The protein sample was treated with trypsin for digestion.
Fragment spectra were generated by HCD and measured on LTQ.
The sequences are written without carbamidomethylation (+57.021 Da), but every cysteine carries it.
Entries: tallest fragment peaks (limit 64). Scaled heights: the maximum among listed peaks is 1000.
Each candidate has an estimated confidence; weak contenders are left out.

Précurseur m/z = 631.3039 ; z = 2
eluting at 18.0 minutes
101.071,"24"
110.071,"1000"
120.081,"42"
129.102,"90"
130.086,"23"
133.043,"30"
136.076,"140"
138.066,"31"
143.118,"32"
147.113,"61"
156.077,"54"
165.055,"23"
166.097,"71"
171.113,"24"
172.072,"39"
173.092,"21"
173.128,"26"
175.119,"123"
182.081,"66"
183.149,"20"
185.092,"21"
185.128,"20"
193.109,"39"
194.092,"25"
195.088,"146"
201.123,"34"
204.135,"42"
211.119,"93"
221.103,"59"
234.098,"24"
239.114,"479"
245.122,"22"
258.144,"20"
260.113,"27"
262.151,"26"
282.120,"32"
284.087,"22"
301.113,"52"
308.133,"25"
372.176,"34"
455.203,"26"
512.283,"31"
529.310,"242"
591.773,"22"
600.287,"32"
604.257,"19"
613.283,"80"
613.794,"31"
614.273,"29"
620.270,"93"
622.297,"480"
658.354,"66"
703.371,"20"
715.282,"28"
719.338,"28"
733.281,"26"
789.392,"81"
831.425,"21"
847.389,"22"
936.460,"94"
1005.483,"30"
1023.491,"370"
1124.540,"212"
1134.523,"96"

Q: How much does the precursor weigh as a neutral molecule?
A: From (m/z − 1.00728) × 2 we get 1260.593 Da.

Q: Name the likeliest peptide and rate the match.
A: HTSFMEPAVSR (near certain)

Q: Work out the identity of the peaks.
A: 110.071 -> imm. H, 120.081 -> imm. F, 143.118 -> internal-AV-CO, 171.113 -> internal-AV, 175.119 -> y1, 211.119 -> a2, 221.103 -> b2-H2O, 239.114 -> b2, 245.122 -> y2-NH3, 258.144 -> internal-AVS, 262.151 -> y2, 308.133 -> b3-H2O, 455.203 -> b4-H2O, 512.283 -> y5-NH3, 529.310 -> y5, 604.257 -> b5, 622.297 -> prec-H2O²⁺, 658.354 -> y6, 715.282 -> b6-H2O, 789.392 -> y7, 936.460 -> y8, 1005.483 -> y9-H2O, 1023.491 -> y9, 1124.540 -> y10

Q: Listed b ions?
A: b2 and b5.

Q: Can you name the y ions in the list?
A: y1, y2, y5, y6, y7, y8, y9 and y10.

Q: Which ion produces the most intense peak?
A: Ion: imm. H. m/z: 110.071. Corresponds to the immonium ion of histidine.

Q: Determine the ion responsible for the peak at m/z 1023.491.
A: The identity of the m/z 1023.491 peak is y9: the last 9 residues (SFMEPAVSR), charge 1+.